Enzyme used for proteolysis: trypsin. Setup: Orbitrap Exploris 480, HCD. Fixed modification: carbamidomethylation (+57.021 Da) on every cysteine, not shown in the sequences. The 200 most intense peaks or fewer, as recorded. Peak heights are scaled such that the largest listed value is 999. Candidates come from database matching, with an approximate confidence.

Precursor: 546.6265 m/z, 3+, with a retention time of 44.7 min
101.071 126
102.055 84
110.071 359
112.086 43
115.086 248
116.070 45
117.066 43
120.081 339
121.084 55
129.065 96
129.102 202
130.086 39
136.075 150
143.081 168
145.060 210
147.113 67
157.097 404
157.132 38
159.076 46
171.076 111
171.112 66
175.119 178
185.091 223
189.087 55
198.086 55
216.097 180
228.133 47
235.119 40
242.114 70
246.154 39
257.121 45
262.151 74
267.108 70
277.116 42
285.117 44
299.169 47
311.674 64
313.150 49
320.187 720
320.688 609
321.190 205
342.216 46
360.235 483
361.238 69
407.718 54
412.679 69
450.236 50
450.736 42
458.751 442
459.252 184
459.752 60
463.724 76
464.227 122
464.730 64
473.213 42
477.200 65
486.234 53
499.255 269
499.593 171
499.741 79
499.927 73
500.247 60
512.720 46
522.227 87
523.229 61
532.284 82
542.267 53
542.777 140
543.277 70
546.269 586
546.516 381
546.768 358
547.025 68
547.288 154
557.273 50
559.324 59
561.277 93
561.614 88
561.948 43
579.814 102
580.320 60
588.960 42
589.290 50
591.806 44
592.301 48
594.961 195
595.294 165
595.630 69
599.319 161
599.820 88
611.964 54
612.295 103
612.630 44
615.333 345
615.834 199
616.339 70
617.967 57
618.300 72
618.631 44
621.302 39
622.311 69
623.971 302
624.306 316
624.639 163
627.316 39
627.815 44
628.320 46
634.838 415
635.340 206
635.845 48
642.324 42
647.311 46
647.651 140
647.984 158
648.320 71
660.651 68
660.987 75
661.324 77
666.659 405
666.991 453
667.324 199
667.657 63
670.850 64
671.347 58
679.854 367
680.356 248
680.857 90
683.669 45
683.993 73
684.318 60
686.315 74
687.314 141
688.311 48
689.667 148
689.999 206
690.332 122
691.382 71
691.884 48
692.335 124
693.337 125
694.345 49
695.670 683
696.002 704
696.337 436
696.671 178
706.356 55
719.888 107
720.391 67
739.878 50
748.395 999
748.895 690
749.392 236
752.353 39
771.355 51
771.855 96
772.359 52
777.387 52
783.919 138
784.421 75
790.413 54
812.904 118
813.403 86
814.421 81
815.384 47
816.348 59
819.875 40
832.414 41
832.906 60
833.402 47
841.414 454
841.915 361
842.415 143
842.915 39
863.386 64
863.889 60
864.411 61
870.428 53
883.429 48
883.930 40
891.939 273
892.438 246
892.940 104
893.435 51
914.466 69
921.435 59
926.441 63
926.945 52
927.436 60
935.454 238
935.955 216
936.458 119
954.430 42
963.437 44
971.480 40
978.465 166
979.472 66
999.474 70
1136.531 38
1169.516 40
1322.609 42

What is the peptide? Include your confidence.
AAGGLAIIGTERHESR
Assignment confidence: 0.99
Lower-ranked matches: none

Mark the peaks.
y1: 175.119
y2: 262.151
y8++: 486.234
y9++: 542.777
y10++: 599.319
y11++: 634.838
y12++: 691.382
y13++: 719.888
y14++: 748.395
y15++: 783.919
b2: 143.081
b4: 257.121
y8-NH3: 954.430
a2: 115.086
int(GGL): 228.133
int(AGGL): 299.169
immonium E: 102.055
immonium H: 110.071
immonium R-NH3: 112.086
y9++ isotope: 543.277
y10++ isotope: 599.820
y11++ isotope: 635.340
y11++ 2nd isotope: 635.845
y12++ isotope: 691.884
y13++ isotope: 720.391
y14++ isotope: 748.895
y14++ 2nd isotope: 749.392
y15++ isotope: 784.421
Probable co-eluting peptide: RSYDVAPHALAEDDPRNPR/4 at m/z 545.52, with b4 522.227, b5 621.302, b6 692.335, b8 926.441